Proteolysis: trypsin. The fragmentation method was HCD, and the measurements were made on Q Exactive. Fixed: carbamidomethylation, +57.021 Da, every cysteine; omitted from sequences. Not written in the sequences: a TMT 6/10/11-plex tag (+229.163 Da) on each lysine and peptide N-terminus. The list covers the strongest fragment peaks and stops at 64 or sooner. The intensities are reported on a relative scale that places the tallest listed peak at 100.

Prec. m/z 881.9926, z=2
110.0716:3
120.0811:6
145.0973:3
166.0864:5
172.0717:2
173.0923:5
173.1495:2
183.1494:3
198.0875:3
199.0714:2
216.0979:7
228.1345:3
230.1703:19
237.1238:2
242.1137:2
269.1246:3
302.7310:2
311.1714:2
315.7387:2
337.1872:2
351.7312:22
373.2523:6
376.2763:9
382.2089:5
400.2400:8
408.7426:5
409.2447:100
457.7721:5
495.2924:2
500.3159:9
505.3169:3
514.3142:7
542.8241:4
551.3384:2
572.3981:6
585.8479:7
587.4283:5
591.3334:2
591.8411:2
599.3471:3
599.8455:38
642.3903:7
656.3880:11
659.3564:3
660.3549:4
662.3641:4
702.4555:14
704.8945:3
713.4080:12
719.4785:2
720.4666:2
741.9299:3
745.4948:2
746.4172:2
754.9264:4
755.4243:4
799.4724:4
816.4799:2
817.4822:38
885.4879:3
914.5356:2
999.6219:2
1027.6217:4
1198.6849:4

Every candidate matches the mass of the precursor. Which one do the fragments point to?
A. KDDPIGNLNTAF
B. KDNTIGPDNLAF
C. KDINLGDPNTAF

Select A (KDDPIGNLNTAF).

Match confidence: 99%
Fragment ions: 599.8455 -> b7 2+ | 817.4822 -> b3 | 230.1703 -> whole tag | 702.4555 -> b2 | 713.4080 -> b9 2+ | 656.3880 -> b8 2+ | 120.0811 -> Imm-F | 587.4283 -> b1 | 166.0864 -> y1 | 382.2089 -> internal-PIGN | 755.4243 -> b10-NH3 2+ | 542.8241 -> b6 2+ | 1198.6849 -> b7 | 754.9264 -> b10-H2O 2+ | 1027.6217 -> b5 | 799.4724 -> b3-H2O | 704.8945 -> b9-NH3 2+ | 591.3334 -> b7-NH3 2+ | 237.1238 -> y2 | 999.6219 -> a5 | 914.5356 -> b4 | 495.2924 -> internal-PIGNL